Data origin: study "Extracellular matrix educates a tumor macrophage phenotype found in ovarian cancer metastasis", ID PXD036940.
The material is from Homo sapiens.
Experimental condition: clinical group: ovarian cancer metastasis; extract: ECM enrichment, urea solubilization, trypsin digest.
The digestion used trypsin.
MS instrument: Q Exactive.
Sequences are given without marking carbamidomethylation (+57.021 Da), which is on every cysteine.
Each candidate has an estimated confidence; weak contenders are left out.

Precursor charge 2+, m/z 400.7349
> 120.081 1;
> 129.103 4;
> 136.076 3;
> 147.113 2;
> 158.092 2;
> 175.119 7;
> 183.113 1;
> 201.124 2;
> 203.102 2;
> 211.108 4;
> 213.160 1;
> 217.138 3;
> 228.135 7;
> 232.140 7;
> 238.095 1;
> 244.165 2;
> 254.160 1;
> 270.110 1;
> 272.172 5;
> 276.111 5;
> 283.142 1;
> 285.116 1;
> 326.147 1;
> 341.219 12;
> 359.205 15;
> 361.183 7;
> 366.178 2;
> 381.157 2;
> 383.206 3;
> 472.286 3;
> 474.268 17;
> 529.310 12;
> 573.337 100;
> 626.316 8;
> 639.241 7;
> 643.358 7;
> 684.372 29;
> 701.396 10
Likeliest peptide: VQVIEGR
Certainty: high
Mods: none
Calculated mass: 799.4552 Da
Error: +0.1 ppm
Intensity explained: 68%
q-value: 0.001
Protein: Dysferlin (DYSF, O75923)
Protein positions: 224-230
Taxon: Homo sapiens
Measured neutral mass: 799.455 Da
Assigned peaks: 158.09 -> y1-NH3 | 175.12 -> y1 | 211.11 -> b2-NH3 | 213.16 -> VI internal | 228.14 -> b2 | 232.14 -> y2 | 341.22 -> QVI internal | 361.18 -> y3 | 474.27 -> y4 | 573.34 -> y5 | 684.37 -> y6-NH3 | 701.40 -> y6